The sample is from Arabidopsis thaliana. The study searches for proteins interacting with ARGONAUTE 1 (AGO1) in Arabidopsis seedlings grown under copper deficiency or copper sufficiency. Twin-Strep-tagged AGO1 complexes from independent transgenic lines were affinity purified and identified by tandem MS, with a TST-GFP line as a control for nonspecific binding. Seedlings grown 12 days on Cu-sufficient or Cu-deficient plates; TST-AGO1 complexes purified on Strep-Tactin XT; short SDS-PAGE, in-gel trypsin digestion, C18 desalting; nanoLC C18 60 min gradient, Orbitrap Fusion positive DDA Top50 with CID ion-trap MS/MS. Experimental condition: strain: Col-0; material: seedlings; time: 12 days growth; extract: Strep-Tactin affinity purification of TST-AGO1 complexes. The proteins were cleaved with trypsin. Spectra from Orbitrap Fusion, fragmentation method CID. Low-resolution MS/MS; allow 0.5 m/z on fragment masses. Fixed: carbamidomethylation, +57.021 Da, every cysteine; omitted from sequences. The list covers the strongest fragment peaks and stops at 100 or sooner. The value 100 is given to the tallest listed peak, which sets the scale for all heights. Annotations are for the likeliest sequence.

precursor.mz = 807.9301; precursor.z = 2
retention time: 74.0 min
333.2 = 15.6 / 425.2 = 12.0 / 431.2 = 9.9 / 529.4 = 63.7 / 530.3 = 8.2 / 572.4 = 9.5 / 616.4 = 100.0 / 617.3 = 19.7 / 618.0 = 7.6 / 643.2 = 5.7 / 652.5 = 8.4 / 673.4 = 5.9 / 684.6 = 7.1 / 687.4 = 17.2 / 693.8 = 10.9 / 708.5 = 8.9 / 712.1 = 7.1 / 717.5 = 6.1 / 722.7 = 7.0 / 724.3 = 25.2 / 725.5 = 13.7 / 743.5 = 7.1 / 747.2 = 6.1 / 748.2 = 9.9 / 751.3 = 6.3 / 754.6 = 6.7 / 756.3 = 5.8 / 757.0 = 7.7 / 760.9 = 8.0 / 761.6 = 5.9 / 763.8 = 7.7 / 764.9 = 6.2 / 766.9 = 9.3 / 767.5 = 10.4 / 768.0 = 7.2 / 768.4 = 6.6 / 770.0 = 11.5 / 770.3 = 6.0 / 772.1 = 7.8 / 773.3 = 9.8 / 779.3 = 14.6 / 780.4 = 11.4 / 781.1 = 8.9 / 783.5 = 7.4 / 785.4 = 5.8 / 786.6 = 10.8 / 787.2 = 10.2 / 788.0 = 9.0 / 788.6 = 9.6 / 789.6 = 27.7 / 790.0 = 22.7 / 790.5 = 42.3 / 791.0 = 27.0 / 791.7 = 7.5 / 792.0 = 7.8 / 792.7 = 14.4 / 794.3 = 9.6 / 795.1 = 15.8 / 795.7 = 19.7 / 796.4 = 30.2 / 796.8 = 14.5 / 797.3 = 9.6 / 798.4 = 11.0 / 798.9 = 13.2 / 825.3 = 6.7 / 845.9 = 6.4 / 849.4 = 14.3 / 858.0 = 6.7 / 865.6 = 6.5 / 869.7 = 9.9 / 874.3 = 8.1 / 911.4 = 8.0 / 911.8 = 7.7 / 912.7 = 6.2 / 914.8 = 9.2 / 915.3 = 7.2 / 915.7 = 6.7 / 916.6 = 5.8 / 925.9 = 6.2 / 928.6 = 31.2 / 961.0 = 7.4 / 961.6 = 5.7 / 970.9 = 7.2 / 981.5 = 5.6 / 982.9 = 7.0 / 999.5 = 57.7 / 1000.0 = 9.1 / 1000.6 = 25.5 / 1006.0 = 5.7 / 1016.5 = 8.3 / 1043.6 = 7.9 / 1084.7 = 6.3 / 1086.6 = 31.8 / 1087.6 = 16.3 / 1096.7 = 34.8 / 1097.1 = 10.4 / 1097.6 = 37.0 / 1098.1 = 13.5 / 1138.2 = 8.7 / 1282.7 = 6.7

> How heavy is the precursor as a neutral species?
First m/z − 1.00728, then × 2: 1613.846 Da.

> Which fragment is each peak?
333.2: y3; 529.4: y5; 616.4: y6; 687.4: y7; 1043.6: y10; 652.5: y12^2; 425.2: b4; 572.4: b5; 928.6: b8; 999.5: b9; 1086.6: b10; 1282.7: b12; 783.5: y8-17; 798.4: b7-17; 911.4: b8-17; 981.5: b9-18; 798.9: prec-18^2; 530.3: y5+i; 617.3: y6+i; 1087.6: b10+i

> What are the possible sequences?
  [Gln->pyro-Glu]-QSLLFQDLASPVSAR 99%

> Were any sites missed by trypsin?
Zero.

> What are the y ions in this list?
y3, y5, y6, y7, y10 and y12.

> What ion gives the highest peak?
m/z 616.4 is labelled y6, which refers to the last 6 residues (SPVSAR), charge 1+.

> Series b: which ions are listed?
b4, b5, b8, b9, b10 and b12.